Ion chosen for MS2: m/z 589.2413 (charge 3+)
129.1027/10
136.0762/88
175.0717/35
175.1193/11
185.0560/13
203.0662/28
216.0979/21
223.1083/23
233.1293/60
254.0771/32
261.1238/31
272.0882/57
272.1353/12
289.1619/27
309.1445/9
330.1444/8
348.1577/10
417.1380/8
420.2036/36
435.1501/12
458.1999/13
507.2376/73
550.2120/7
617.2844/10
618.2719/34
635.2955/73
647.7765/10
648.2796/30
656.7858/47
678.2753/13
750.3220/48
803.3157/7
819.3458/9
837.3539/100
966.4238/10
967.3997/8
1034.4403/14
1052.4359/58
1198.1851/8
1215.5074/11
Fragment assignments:
175.12 → y1 +R
289.16 → y2 +N
420.20 → y3 +M
507.24 → y4 +S
635.30 → y5 +Q
750.32 → y6 +D
837.35 → y7 +S
1052.44 → y9 +SQ
1215.51 → y10 +Y
656.79 → y11^2 +P
203.07 → b2 +DS
550.21 → b5 +SYP
272.14 → y2-NH3
617.28 → y5-H2O
618.27 → y5-NH3
309.14 → y5-H2O^2
819.35 → y7-H2O
1034.44 → y9-H2O
647.78 → y11-H2O^2
648.28 → y11-NH3^2
185.06 → b2-H2O
272.09 → b3-H2O
435.15 → b4-H2O
175.07 → a2
216.10 → int SQ
233.13 → int YP-CO
261.12 → int YP
330.14 → int SYP-H2O
348.16 → int SYP
678.28 → int PYSQSD
136.08 → immonium Y
Sequences that fit:
1. DSSYPYSQSDQSMNR selected as M+1, probability 90%
Molecular formula: C71H105N21O30S
Matched intensity: 89%
Cleavages seen: 11 of 14
Protein: BAG family molecular chaperone regulator 4 (BAG4, O95429)
Taxon: Homo sapiens
Neutral mass: 1764.702 Da (M+1 peak)

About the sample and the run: Species sampled: Homo sapiens. Digested with trypsin. Fragmentation type: HCD.